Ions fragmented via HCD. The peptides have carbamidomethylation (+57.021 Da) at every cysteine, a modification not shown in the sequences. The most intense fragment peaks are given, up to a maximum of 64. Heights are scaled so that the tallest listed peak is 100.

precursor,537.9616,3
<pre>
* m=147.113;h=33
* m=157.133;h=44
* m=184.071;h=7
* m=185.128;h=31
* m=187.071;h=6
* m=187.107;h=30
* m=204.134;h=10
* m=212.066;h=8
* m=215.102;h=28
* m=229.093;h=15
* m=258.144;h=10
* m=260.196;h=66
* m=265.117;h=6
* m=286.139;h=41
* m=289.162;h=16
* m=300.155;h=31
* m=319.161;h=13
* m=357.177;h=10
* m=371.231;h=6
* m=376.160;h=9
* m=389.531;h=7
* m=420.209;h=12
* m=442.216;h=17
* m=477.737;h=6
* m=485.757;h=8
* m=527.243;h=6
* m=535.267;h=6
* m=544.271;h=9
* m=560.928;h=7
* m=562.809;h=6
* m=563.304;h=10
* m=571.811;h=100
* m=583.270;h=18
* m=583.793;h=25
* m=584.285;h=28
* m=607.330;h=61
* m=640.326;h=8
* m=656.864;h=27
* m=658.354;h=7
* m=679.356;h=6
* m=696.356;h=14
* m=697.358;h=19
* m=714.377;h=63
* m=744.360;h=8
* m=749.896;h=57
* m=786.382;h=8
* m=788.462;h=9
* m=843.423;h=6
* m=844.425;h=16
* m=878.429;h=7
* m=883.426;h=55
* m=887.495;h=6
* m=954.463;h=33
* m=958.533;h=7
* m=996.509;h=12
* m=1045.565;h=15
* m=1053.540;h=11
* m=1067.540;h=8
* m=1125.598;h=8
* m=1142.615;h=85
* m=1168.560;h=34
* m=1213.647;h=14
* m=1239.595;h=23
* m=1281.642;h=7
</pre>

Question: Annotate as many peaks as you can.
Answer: 147.11 y_1 +K; 260.20 y_2 +I; 887.50 y_7; 958.53 y_8 +A; 1045.57 y_9 +S; 1142.62 y_10 +P; 571.81 y_10++; 1213.65 y_11 +A; 607.33 y_11++; 656.86 y_12++ +V; 714.38 y_13++ +D; 749.90 y_14++ +A; 185.13 b_2 +IA; 300.16 b_3 +D; 1125.60 y_10-NH3; 562.81 y_10-H2O++; 157.13 a_2; 187.07 int. AD; 187.11 int. DV-CO; 215.10 int. DV; 286.14 int. ADV; 357.18 int. ADVA

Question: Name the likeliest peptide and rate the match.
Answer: IADVAPSAIRENDIK
Confidence: 0.99